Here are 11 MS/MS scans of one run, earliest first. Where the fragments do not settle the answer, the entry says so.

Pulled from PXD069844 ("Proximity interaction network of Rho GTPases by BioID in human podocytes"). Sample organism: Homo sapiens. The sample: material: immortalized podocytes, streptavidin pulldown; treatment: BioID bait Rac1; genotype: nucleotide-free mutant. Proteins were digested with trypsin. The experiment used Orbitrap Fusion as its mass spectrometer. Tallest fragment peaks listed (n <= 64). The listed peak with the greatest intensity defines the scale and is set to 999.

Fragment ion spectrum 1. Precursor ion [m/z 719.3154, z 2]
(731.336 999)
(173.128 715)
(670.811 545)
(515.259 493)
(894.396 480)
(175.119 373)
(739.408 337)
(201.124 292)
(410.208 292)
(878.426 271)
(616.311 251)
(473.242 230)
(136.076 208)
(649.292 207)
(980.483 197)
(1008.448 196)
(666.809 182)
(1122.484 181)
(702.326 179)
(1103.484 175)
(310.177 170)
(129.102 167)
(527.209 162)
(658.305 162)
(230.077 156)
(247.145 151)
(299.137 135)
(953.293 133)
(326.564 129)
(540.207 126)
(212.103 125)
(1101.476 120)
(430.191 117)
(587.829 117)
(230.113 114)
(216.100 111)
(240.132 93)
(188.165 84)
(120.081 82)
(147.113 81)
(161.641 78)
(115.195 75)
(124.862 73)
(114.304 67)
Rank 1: SLDNNYS[Formyl]TPNER [0.85]
Bond coverage: 8 of 11
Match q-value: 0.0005
Source protein: Catenin delta-1 (CTNND1, O60716)
Annotated peaks:
136.08: immonium Y
173.13: a2+
175.12: y1+
201.12: b2+
212.10: internal PN
230.08: internal DN
430.19: b4+
515.26: y4+
527.21: b5-NH3+
616.31: y5+
731.34: y6+
894.40: y7+
1008.45: y8+
1122.48: y9+

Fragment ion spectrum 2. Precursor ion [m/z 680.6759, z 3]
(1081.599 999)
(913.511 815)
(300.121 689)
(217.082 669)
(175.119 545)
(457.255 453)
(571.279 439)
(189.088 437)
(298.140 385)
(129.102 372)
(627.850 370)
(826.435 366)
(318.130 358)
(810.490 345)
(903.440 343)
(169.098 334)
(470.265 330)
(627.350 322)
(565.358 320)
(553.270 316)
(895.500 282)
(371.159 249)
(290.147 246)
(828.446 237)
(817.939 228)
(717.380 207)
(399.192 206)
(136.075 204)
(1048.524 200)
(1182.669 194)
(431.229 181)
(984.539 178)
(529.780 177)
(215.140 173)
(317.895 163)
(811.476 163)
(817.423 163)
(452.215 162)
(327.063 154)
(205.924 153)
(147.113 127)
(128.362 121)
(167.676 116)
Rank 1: SETAPAETATPAPVEK[Carboxymethyl]SPAK [0.35]
Annotated peaks:
129.10: y1-H2O+
147.11: y1+
169.10: internal AP
189.09: a2+
217.08: b2+
298.14: internal PAE
300.12: b3-H2O+
318.13: b3+
371.16: b4-H2O+
457.26: y8++
627.35: y12++
627.85: y12++ isotope
717.38: y6+
817.42: y16-H2O++
826.44: y16++
895.50: y8-H2O+
913.51: y8+
984.54: y9+
1081.60: y10+

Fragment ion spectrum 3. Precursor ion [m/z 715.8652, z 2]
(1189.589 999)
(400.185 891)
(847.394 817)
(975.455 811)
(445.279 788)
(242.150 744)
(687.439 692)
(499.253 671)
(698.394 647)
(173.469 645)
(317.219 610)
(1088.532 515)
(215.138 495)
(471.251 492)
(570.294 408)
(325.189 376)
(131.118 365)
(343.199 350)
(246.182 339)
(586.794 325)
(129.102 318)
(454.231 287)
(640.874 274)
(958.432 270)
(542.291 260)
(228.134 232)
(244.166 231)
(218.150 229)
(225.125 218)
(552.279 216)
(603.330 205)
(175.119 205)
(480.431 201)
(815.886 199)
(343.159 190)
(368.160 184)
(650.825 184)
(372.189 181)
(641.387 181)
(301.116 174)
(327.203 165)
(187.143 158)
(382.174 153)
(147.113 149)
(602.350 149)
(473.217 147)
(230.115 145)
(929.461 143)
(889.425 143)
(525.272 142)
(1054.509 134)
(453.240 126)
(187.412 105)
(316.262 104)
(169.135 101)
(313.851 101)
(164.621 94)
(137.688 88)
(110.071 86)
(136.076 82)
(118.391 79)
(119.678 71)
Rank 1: LQTLQS[Formyl]ENSNLR [0.80]; or LQTLQSENS[Formyl]NLR [0.05]
Source protein: ARF GTPase-activating protein GIT2 (GIT2, Q14161)
Annotated peaks under the best match:
175.12: y1+
225.13: b2-NH3+
242.15: b2+
325.19: b3-H2O+
343.20: b3+
603.33: y5+
847.39: y7+
958.43: y8-NH3+
975.46: y8+
1088.53: y9+
1189.59: y10+

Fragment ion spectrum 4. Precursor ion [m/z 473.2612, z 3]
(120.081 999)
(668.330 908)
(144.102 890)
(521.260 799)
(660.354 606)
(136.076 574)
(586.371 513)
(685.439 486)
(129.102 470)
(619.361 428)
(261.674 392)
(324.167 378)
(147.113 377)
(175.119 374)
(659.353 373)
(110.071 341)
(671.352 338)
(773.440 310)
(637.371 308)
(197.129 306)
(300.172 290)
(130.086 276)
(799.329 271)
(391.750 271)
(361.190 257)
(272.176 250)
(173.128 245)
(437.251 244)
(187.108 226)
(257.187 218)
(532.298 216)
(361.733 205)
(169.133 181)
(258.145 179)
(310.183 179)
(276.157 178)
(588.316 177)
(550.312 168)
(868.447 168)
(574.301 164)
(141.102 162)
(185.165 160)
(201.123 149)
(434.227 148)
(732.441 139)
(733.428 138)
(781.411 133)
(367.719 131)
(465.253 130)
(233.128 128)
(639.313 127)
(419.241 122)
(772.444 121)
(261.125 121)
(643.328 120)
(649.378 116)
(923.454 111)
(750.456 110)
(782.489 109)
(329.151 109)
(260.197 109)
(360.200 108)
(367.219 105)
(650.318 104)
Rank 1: HK[Carboxymethyl]IISIFSGTEK [0.75]
Annotated peaks:
110.07: immonium H
120.08: immonium F
129.10: y1-H2O+
130.09: y1-NH3+
147.11: y1+
258.15: y2-H2O+
276.16: y2+
310.18: b5-H2O++
324.17: b2+
367.22: b6-NH3++
419.24: b3-H2O+
434.23: y4+
437.25: b3+
521.26: y5+
619.36: b5-H2O+
637.37: b5+
650.32: y6-H2O+
668.33: y6+
732.44: b6-H2O+
733.43: b6-NH3+
750.46: b6+
781.41: y7+
868.45: y8+

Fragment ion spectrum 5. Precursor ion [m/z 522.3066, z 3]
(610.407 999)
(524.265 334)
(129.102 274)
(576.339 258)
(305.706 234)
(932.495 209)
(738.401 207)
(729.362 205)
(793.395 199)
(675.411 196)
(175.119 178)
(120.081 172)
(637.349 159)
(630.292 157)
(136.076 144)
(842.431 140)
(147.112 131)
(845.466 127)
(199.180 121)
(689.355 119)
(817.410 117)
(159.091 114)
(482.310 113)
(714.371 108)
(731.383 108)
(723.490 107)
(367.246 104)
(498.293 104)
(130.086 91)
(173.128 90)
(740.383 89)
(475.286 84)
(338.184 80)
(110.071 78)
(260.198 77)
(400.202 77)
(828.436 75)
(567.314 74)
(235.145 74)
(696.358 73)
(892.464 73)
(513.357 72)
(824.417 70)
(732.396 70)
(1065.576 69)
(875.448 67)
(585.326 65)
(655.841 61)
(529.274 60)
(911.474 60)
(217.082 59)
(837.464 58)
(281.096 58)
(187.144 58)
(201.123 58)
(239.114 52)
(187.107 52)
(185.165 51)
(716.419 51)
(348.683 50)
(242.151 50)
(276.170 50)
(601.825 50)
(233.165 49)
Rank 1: [Formyl]-LKLDSEQLPLRPK [0.85]
Bond coverage: 7 of 12
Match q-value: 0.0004
Source protein: CD2-associated protein (CD2AP, Q9Y5K6)
Annotated peaks:
129.10: y1-H2O+
130.09: y1-NH3+
147.11: y1+
305.71: y5++
348.68: b6-H2O++
367.25: internal PLR
498.29: b4+
513.36: y4+
567.31: b5-H2O+
585.33: b5+
610.41: y5+
696.36: b6-H2O+
714.37: b6+
723.49: y6+
824.42: b7-H2O+
842.43: b7+

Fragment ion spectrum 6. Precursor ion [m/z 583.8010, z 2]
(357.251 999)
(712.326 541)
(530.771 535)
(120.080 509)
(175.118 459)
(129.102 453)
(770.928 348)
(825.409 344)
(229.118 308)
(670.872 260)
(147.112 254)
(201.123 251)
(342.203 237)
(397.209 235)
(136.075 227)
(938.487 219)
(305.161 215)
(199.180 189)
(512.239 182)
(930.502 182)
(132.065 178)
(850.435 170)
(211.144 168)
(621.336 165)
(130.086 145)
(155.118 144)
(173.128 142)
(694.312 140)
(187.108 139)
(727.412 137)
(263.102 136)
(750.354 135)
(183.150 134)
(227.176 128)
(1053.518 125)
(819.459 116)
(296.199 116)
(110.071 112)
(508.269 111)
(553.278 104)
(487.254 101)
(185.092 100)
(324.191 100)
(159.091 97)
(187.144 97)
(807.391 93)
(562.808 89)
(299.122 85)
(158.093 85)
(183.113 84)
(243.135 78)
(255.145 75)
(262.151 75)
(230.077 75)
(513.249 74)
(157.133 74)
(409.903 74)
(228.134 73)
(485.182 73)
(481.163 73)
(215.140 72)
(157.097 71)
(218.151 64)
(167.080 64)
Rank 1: LDLLEAN[Deamidated]SYK [0.99]
Bond coverage: 7 of 9
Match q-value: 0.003
Source protein: Nostrin (NOSTRIN, Q8IVI9)
Annotated peaks:
129.10: y1-H2O+
130.09: y1-NH3+
136.08: immonium Y
147.11: y1+
201.12: a2+
229.12: b2+
324.19: b3-H2O+
342.20: b3+
397.21: y3+
512.24: y4+
694.31: y6-H2O+
712.33: y6+
807.39: y7-H2O+
825.41: y7+
938.49: y8+
1053.52: y9+

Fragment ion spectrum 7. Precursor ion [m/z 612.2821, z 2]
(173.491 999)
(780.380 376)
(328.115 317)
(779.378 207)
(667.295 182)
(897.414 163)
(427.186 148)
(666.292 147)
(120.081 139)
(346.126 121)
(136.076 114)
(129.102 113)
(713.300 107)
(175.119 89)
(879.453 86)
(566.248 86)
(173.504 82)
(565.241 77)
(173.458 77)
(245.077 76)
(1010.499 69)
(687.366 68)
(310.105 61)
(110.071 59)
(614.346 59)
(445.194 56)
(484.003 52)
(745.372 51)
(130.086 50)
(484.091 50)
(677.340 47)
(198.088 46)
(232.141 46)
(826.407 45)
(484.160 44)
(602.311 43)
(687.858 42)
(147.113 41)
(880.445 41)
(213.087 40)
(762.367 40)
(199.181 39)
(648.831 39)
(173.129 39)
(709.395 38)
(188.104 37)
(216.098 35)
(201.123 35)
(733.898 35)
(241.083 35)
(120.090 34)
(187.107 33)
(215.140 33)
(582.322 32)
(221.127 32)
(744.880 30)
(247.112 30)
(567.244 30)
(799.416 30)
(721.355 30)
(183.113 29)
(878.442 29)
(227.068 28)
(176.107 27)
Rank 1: [Formyl]-SETVLTC[Carboxymethyl]ATGR [0.75]; or S[Formyl]ETVLTC[Carboxymethyl]ATGR [0.15]
Source protein: Integrin alpha-3 (ITGA3, P26006)
Annotated peaks under the best match:
175.12: y1+
227.07: b2-H2O+
232.14: y2+
245.08: b2+
328.12: b3-H2O+
346.13: b3+
427.19: b4-H2O+
445.19: b4+
565.24: y5+
666.29: y6+
779.38: y7+
878.44: y8+

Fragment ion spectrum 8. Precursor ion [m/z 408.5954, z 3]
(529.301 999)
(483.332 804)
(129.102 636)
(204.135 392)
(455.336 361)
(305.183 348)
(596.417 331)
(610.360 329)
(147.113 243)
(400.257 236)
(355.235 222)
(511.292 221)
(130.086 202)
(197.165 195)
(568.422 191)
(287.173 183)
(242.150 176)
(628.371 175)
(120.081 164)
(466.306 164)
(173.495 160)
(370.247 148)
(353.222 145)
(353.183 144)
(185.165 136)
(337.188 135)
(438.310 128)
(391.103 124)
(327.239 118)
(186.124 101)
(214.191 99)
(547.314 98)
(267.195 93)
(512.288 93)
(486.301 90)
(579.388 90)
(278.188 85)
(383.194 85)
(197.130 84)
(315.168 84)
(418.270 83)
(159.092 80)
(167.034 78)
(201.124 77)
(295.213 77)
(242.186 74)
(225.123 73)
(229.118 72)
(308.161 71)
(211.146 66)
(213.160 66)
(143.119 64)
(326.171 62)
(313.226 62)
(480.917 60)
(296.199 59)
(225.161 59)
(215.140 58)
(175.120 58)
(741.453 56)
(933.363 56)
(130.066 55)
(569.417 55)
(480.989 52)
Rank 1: KLAGILVE[Dehydrated]LTGK [0.75]; or KLAGILVELT[Dehydrated]GK [0.15]
Source protein: Bifunctional ligase/repressor BirA (birA, P06709)
Annotated peaks under the best match:
129.10: y1-H2O+
130.09: y1-NH3+
147.11: y1+
185.17: internal LV-CO
186.12: y2-H2O+
197.13: internal E[Dehydrated]L-CO
201.12: y4-NH3++
204.14: y2+
213.16: internal LV
214.19: a2+
215.14: internal LT
225.12: internal E[Dehydrated]L
225.16: b2-NH3+
242.15: internal LAG
242.19: b2+
287.17: y3-H2O+
295.21: b3-H2O+
296.20: b3-NH3+
305.18: y3+
308.16: internal E[Dehydrated]LT-H2O
313.23: b3+
326.17: internal E[Dehydrated]LT
353.22: b4-NH3+
355.24: internal LAGI
370.25: b4+
383.19: internal E[Dehydrated]LTG
400.26: y4-H2O+
418.27: y4+
455.34: a5+
466.31: b5-NH3+
483.33: b5+
511.29: y5-H2O+
529.30: y5+
568.42: a6+
579.39: b6-NH3+
596.42: b6+
610.36: y6-H2O+
628.37: y6+
741.45: y7+

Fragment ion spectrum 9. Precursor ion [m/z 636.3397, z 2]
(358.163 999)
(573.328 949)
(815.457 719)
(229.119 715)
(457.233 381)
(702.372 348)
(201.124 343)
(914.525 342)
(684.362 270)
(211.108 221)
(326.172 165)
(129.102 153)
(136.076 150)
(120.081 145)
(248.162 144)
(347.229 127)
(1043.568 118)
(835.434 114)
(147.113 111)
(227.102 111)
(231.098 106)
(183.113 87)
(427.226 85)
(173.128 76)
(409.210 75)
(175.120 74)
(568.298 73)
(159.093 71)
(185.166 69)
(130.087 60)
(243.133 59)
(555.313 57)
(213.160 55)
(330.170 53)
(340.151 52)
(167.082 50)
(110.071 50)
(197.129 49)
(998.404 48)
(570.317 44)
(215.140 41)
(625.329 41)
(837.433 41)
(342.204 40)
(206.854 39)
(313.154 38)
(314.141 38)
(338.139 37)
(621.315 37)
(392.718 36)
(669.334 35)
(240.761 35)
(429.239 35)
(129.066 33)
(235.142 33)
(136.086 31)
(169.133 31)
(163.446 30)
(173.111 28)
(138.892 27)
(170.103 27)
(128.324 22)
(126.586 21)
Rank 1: [Formyl]-TVEVLEPEVTK [0.90]
Bond coverage: 8 of 10
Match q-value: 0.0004
Annotated peaks:
129.10: y1-H2O+
130.09: y1-NH3+
147.11: y1+
185.17: internal VL-CO
201.12: a2+
211.11: b2-H2O+
213.16: internal VL
215.14: internal LE-CO
227.10: internal EP
229.12: b2+
243.13: internal LE
248.16: y2+
326.17: internal PEV
330.17: a3+
340.15: b3-H2O+
342.20: internal EVL
347.23: y3+
358.16: b3+
429.24: a4+
457.23: b4+
555.31: y5-H2O+
570.32: b5+
573.33: y5+
684.36: y6-H2O+
702.37: y6+
815.46: y7+
914.53: y8+
1043.57: y9+

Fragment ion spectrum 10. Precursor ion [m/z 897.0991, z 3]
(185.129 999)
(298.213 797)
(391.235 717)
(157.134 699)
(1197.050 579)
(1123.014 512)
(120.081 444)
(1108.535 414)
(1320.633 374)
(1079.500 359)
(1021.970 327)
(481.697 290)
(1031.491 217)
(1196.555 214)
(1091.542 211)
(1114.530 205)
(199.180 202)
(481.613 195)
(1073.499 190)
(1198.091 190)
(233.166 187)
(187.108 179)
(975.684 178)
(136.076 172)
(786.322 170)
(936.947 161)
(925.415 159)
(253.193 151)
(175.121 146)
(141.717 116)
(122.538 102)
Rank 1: ALLFSN[Deamidated]NTQELHPDPFQTEDPFK [0.70]; or ALLFSNN[Deamidated]TQELHPDPFQTEDPFK [0.15]
Source protein: Epidermal growth factor receptor substrate 15-like 1 (EPS15L1, Q9UBC2)
Annotated peaks under the best match:
120.08: immonium F
157.13: a2+
185.13: b2+
298.21: b3+
391.24: y3+
1021.97: y17++
1079.50: y18++
1108.54: y9+
1123.01: y19++
1196.56: y20++
1197.05: y20++ isotope
1320.63: y11+

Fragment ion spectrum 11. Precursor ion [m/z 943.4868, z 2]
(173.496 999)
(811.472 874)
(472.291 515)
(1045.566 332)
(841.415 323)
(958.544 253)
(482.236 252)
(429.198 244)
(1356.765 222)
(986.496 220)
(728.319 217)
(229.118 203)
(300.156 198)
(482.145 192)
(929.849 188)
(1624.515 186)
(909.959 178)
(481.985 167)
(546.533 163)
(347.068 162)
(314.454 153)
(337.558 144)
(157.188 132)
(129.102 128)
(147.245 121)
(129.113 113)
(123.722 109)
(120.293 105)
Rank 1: [Formyl]-SLAEANNLSFPLEPLSR [0.80]; or S[Formyl]LAEANNLSFPLEPLSR [0.10]
Source protein: Cyclin-Y (CCNY, Q8ND76)
Annotated peaks under the best match:
129.11: immonium R
229.12: b2+
300.16: b3+
429.20: b4+
472.29: y4+
728.32: b7+
811.47: y7+
841.42: b8+
958.54: y8+
1045.57: y9+